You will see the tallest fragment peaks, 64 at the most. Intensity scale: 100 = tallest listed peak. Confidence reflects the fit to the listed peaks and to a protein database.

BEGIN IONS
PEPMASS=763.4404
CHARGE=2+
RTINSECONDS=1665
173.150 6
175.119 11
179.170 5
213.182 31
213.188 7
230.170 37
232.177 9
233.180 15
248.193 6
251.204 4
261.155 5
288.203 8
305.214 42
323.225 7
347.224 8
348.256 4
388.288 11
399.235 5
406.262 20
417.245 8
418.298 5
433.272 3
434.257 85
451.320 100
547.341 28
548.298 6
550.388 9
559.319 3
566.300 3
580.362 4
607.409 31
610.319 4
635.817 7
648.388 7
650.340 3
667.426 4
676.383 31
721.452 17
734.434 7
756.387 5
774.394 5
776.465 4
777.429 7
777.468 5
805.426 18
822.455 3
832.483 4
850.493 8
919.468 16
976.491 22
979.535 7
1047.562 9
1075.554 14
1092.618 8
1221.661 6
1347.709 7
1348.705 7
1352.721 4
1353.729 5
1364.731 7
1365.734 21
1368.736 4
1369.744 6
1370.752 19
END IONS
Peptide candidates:
  [TMTpro]-ELEENGVK[TMTpro] (0.99)
Modifications: a TMTpro tag on the N-terminus and a TMTpro tag on K8
Chemical formula: C54[13C]14H114N12[15N]4O22
Calculated mass: 1524.8645 Da
Cleavages seen: 7 of 7
Protein: 17S U2 SnRNP complex component HTATSF1 (Htatsf1, A6KSQ2)
Residues: 581-588
Species: Rattus norvegicus
Matched peaks: y(1) = 451.320, y(2) = 550.388, y(3) = 607.409, y(4) = 721.452, y(5) = 850.493, y(6) = 979.535, y(7) = 1092.618, b(1) = 434.257, b(2) = 547.341, b(3) = 676.383, b(4) = 805.426, b(5) = 919.468, b(6) = 976.491, b(7) = 1075.554, y(5)-H2O = 832.483, a(1) = 406.262, a(3) = 648.388, a(4) = 777.429, a(7) = 1047.562, cleaved tag = 305.214

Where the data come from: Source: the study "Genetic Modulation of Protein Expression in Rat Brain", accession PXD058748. The sample derives from Rattus norvegicus. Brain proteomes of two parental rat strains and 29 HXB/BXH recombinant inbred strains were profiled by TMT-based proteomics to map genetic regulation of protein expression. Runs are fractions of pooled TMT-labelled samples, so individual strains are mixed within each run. Conditions of this sample: material: whole brain. Proteins were subjected to digestion with trypsin. Acquisition: HCD on Orbitrap Fusion.